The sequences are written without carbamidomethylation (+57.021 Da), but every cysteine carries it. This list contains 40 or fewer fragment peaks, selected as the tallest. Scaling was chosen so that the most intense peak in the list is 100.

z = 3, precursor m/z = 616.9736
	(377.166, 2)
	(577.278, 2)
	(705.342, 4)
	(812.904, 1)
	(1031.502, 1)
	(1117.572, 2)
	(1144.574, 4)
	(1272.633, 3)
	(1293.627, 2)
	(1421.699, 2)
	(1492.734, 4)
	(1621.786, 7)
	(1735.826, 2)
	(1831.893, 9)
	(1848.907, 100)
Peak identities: y12 (1492.734), y13 (1621.786), b9 (1031.502), p (1848.907)
Best candidate: RAESM[+15.9949]LQQADK[+70.0419]LGCR (0.30); other (0.70)
Measured neutral mass: 1847.899 Da

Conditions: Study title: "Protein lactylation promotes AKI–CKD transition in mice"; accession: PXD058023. This sample is of Mus musculus origin. Conditions of this sample: material: kidney. Enzymatic digestion was performed using trypsin. Measured on timsTOF Pro. Multiply charged fragments may be listed at their singly charged m/z, since the data were charge-deconvoluted.